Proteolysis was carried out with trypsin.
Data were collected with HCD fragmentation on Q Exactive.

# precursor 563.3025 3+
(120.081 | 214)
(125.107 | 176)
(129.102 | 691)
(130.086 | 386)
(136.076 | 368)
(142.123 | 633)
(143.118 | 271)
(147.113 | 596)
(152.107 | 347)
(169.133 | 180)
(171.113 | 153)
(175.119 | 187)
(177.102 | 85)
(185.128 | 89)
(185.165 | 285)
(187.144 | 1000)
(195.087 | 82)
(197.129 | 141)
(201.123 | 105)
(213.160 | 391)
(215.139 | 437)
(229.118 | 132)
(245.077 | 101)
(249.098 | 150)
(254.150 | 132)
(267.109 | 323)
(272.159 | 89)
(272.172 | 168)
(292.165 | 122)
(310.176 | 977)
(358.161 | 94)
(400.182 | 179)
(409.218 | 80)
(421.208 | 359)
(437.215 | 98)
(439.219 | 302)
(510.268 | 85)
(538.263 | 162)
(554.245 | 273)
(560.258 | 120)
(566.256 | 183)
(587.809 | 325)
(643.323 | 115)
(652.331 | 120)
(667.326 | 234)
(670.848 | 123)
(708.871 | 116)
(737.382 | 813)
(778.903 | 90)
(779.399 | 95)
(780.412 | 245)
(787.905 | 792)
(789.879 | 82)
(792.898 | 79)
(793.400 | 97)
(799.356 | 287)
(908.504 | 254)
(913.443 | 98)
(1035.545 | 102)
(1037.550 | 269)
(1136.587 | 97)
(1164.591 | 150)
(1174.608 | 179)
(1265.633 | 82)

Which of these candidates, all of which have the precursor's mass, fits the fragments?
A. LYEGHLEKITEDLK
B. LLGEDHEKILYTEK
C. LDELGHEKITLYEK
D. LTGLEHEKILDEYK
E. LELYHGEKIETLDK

D, sequence LTGLEHEKILDEYK. Per candidate, the matched b and y ions number 2 for A, 3 for B, 7 for C, 16 for D and 2 for E.

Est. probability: 99%
Marked peaks: 129.102 y1-18 | 130.086 y1-17 | 136.076 imm Y | 143.118 int GL-28 | 147.113 y1 | 171.113 int GL | 187.144 a2 | 197.129 b2-18 | 201.123 int LD-28 | 215.139 b2 | 229.118 int LD | 245.077 int DE | 249.098 int EH-18 | 254.150 b3-18 | 267.109 int EH | 272.159 b3 | 292.165 y2-18 | 310.176 y2 | 358.161 int LDE | 421.208 y3-18 | 437.215 int GLEH | 439.219 y3 | 510.268 y8-18^2 | 554.245 y4 | 587.809 y9^2 | 643.323 y10-18^2 | 652.331 y10^2 | 667.326 y5 | 708.871 y11^2 | 737.382 y12^2 | 778.903 y13-18^2 | 779.399 y13-17^2 | 780.412 y6 | 787.905 y13^2 | 908.504 y7 | 1037.550 y8 | 1174.608 y9